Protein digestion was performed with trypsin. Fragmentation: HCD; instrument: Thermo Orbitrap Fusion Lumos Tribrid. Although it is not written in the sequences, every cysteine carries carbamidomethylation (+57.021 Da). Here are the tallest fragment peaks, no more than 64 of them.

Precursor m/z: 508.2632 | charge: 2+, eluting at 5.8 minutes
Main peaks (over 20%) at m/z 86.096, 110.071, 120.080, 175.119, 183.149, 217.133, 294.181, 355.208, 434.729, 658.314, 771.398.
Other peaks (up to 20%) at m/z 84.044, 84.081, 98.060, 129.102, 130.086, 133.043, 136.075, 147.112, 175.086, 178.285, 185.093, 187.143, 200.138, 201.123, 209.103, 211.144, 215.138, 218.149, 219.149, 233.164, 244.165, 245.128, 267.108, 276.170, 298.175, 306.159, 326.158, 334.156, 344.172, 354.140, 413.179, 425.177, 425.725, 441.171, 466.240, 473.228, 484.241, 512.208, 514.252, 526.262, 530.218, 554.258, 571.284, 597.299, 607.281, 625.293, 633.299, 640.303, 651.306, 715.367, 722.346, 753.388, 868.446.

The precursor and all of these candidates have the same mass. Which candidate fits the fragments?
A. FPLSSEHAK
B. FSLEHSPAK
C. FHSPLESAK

Candidate A: FPLSSEHAK.

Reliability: firm
Assigned peaks: immonium E-H2O at 84.044 | immonium K-NH3 at 84.081 | immonium L/I at 86.096 | immonium H at 110.071 | immonium F at 120.080 | y1-H2O at 129.102 | y1-NH3 at 130.086 | y1 at 147.112 | int PL-CO at 183.149 | y2-H2O at 200.138 | y2-NH3 at 201.123 | int HA at 209.103 | int PL at 211.144 | a2 at 217.133 | y2 at 218.149 | y2 isotope at 219.149 | b2 at 245.128 | int EH at 267.108 | int PLS at 298.175 | int SEH at 354.140 | y3 at 355.208 | int SEHA at 425.177 | y8-H2O++ at 425.725 | y8++ at 434.729 | int SSEH at 441.171 | y4-H2O at 466.240 | int PLSSE at 514.252 | y5-NH3 at 554.258 | y5 at 571.284 | y6-H2O at 640.303 | int PLSSEH at 651.306 | y6 at 658.314 | y7-H2O at 753.388 | y7 at 771.398 | y8 at 868.446